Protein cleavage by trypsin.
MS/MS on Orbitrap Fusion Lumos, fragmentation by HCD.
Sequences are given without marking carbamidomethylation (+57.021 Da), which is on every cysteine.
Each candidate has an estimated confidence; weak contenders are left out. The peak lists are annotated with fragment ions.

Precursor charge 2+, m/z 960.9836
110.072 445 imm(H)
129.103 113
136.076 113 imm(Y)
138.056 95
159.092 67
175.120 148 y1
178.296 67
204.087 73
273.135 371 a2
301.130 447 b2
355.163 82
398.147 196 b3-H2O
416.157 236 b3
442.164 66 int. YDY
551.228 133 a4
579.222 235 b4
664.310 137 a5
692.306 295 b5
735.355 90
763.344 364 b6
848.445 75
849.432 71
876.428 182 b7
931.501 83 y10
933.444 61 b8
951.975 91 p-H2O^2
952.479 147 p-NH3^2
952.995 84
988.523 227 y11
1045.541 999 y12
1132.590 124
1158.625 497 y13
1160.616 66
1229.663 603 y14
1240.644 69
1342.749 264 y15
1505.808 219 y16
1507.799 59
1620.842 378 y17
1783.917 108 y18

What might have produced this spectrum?
#1 HYDYLAIGGGSGGIASINR, probability 99%

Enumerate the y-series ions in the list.
y1, y10, y11, y12, y13, y14, y15, y16, y17 and y18.

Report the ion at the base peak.
m/z 1045.541 is identified as y12, representing the last 12 residues (GGGSGGIASINR), charge 1+.